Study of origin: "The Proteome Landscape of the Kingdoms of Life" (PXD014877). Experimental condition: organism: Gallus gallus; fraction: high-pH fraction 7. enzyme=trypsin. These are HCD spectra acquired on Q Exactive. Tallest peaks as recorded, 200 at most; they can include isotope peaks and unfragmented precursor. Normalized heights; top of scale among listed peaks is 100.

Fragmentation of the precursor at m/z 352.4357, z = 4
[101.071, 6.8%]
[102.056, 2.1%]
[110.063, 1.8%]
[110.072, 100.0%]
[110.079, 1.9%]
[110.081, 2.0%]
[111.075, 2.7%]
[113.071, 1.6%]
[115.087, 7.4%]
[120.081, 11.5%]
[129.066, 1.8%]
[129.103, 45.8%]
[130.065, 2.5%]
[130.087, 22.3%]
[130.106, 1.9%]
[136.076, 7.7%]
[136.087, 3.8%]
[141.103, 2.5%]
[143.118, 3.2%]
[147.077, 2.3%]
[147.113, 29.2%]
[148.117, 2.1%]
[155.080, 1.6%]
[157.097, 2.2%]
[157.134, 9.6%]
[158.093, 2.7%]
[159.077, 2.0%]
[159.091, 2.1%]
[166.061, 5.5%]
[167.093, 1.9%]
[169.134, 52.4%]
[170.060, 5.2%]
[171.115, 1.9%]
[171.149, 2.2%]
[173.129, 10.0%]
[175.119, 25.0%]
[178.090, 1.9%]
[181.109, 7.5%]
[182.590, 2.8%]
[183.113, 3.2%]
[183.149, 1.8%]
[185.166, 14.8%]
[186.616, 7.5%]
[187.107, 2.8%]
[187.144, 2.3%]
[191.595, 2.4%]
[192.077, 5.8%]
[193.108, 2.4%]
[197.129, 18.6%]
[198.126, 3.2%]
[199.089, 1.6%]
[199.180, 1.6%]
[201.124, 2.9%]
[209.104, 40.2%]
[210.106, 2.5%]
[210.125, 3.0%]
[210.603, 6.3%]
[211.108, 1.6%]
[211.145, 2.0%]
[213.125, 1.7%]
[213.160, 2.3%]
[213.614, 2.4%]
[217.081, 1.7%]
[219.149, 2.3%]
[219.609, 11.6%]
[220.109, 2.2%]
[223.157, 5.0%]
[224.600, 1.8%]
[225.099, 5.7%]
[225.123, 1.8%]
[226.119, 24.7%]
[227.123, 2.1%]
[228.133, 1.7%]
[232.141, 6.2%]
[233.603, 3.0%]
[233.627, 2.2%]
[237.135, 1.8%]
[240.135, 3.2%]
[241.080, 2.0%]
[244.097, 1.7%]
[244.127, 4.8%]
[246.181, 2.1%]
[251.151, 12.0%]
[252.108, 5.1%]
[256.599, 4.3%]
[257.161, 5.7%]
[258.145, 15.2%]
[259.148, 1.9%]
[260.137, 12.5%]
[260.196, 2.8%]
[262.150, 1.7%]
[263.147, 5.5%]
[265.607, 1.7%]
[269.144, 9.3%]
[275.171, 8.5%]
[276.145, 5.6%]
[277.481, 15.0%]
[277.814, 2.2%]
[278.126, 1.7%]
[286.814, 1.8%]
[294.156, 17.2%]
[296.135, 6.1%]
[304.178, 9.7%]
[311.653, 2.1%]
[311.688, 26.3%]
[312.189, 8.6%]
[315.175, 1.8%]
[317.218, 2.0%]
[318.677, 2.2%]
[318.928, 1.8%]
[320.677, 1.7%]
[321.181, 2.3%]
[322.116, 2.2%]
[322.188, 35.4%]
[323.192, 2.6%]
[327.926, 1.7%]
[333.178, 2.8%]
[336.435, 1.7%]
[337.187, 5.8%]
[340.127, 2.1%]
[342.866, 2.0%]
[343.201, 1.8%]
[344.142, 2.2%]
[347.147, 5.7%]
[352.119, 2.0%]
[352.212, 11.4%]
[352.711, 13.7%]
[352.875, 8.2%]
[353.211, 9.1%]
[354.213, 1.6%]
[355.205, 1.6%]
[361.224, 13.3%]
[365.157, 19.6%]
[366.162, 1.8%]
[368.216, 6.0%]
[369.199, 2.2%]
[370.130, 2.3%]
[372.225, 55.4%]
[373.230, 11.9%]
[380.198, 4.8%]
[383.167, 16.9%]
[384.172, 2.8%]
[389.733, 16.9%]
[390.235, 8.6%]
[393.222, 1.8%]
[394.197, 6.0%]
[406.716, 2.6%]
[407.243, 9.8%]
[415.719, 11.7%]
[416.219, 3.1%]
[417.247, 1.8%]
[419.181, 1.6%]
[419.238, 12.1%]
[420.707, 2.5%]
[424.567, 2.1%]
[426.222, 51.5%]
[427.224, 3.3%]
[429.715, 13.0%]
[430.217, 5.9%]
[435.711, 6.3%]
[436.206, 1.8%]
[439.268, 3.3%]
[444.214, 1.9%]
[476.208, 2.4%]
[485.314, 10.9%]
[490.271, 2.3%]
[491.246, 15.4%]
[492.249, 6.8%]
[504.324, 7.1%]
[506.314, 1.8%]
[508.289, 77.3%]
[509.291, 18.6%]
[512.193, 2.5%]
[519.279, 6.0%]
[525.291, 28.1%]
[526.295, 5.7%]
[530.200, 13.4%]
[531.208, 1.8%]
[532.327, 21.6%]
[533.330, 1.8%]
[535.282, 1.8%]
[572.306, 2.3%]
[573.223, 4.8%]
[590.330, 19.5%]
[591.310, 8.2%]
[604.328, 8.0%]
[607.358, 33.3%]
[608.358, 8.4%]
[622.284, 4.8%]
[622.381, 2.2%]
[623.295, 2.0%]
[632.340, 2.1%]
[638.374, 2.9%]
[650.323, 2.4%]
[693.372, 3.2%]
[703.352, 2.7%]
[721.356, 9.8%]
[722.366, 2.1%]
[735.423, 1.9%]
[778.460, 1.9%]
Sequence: AHSSM(+15.99)VGVHLPQK
Estimated probability: 0.99
Elemental formula: C60H99N19O18S
Theoretical neutral mass: 1405.7136 Da
Error: +0.1 ppm
Observed mass: 1405.714 Da
Residues whose order the peaks leave open: A1-H2
Interpreted peaks:
| m/z | ion |
|---|---|
| 101.07 | Imm-Q |
| 110.07 | Imm-H |
| 111.08 | Imm-H iso1 |
| 129.10 | y1-H2O |
| 130.09 | y1-NH3 |
| 130.11 | y1-H2O iso1 |
| 147.11 | y1 |
| 148.12 | y1 iso1 |
| 181.11 | a2 |
| 186.62 | y3++ |
| 209.10 | b2 |
| 210.11 | b2 iso1 |
| 256.60 | b5-H2O++ |
| 257.16 | y2-H2O |
| 258.15 | y2-NH3 |
| 259.15 | y2-NH3 iso1 |
| 265.61 | b5++ |
| 275.17 | y2 |
| 278.13 | b3-H2O |
| 294.16 | GVH internal |
| 296.14 | b3 |
| 311.69 | y5++ |
| 312.19 | y5++ iso1 |
| 336.44 | precursor-CH4SO++++ |
| 354.21 | y3-H2O |
| 361.22 | y6++ |
| 365.16 | b4-H2O |
| 366.16 | b4-H2O iso1 |
| 372.23 | y3 |
| 373.23 | y3 iso1 |
| 383.17 | b4 |
| 384.17 | b4 iso1 |
| 389.73 | y7++ |
| 390.24 | y7++ iso1 |
| 393.22 | VGVH internal |
| 407.24 | GVHL internal |
| 439.27 | y8++ |
| 485.31 | y4 |
| 512.19 | b5-H2O |
| 530.20 | b5 |
| 531.21 | b5 iso1 |
| 591.31 | y11-NH3++ |
| 778.46 | y7 |